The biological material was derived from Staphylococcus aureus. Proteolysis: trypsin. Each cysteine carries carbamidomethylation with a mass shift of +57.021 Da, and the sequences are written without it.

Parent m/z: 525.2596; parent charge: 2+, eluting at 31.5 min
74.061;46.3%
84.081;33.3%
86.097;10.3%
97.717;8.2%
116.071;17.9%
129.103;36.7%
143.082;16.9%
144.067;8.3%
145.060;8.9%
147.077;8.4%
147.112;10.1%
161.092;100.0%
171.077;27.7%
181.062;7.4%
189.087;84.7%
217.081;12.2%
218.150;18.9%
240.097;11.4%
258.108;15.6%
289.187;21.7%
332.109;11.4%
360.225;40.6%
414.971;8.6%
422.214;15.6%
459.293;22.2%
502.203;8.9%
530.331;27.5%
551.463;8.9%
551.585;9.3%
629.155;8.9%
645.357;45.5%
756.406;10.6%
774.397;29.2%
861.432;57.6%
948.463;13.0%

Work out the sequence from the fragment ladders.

The neutral mass of the precursor (m/z 525.2596, 2+) is 1048.505 Da.

Start at 19.018 (water plus a proton) and follow the y series from the C-terminus:
y1 147.112: +128.094 = K
y2 218.150: +71.038 = A
y3 289.187: +71.037 = A
y4 360.225: +71.038 = A
y5 459.293: +99.068 = V
y6 530.331: +71.038 = A
y7 645.357: +115.026 = D
y8 774.397: +129.040 = E
y9 861.432: +87.035 = S
y10 948.463: +87.031 = S
What remains between the final y ion and the whole peptide (MH+)? 101.05 = T

The matching peptide is TSSEDAVAAAK; 1048.504 Da is its calculated mass.

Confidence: secure
Ions assigned: 74.06 (a1), 84.08 (imm K-NH3), 129.10 (y1-H2O), 143.08 (AA internal), 147.11 (y1), 161.09 (a2), 171.08 (b2-H2O), 189.09 (b2), 217.08 (SE internal), 218.15 (y2), 258.11 (b3-H2O), 289.19 (y3), 332.11 (SED internal), 360.23 (y4), 422.21 (y9-H2O^2+), 459.29 (y5), 530.33 (y6), 645.36 (y7), 774.40 (y8), 861.43 (y9), 948.46 (y10)